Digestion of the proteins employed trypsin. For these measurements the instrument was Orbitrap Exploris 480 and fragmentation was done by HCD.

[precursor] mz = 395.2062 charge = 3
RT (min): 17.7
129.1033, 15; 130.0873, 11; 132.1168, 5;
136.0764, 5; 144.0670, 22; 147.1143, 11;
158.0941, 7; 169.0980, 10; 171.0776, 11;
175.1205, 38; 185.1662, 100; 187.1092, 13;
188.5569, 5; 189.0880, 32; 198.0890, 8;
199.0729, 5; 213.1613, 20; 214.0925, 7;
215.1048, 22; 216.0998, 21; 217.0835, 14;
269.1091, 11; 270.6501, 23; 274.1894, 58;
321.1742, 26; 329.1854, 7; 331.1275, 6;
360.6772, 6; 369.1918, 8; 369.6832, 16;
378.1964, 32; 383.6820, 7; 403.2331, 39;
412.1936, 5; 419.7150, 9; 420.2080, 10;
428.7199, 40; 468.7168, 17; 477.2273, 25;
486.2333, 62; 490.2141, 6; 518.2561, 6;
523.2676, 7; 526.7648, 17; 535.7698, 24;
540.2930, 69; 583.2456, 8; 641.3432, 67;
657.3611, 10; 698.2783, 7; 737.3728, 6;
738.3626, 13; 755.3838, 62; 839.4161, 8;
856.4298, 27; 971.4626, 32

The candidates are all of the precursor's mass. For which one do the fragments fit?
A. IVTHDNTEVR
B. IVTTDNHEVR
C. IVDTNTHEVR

IVDTNTHEVR, labeled C.

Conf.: very high, 99%
Fragment annotation:
y1 +R 175.1205
y2 +V 274.1894
y3 +E 403.2331
y4 +H 540.2930
y4++ 270.6501
y5 +T 641.3432
y5++ 321.1742
y6 +N 755.3838
y6++ 378.1964
y7 +T 856.4298
y7++ 428.7199
y8 +D 971.4626
y8++ 486.2333
y9++ +V 535.7698
b2 +IV 213.1613
y1-NH3 158.0941
y4-NH3 523.2676
y6-H2O 737.3728
y6-NH3 738.3626
y6-H2O++ 369.1918
y6-NH3++ 369.6832
y7-H2O++ 419.7150
y7-NH3++ 420.2080
y8-H2O++ 477.2273
y9-H2O++ 526.7648
a2 185.1662
int. VD-CO 187.1092
int. DT-CO 189.0880
int. TN-H2O 198.0890
int. DT-H2O 199.0729
int. VD 215.1048
int. TN 216.0998
int. DT 217.0835
int. DTN 331.1275